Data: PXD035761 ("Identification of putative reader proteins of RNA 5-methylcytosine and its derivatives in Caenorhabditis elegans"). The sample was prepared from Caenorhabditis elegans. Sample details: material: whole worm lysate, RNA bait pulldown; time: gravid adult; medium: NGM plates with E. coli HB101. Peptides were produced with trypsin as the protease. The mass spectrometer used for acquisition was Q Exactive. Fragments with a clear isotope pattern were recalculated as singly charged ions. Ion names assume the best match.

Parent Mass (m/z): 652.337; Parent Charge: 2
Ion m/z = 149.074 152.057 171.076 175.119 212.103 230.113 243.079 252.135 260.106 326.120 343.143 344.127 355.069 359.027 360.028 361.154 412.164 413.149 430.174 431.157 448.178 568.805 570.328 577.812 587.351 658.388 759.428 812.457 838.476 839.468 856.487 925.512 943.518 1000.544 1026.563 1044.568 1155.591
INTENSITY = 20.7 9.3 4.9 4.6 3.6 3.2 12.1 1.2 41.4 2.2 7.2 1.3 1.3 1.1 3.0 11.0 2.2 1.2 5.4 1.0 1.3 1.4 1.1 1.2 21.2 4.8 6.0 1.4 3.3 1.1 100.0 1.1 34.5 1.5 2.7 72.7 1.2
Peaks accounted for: {"175.12": "y1", "587.35": "y5", "658.39": "y6", "759.43": "y7", "856.49": "y8", "943.52": "y9", "1044.57": "y10", "260.11": "b2", "361.15": "b3", "570.33": "y5-NH3", "838.48": "y8-H2O", "839.47": "y8-NH3", "925.51": "y9-H2O", "1026.56": "y10-H2O", "1155.59": "y11-NH3", "577.81": "y11-H2O 2+", "243.08": "b2-NH3", "343.14": "b3-H2O", "344.13": "b3-NH3", "430.17": "b4-H2O", "431.16": "b4-NH3", "212.10": "internal-QT-H2O", "230.11": "internal-QT"}
Assignment: MQTSPTAPTTLR - 99%
Theoretical neutral mass: 1302.6602 Da | Bond coverage: 7 of 11 | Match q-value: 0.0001 | Measured neutral mass: 1302.659 Da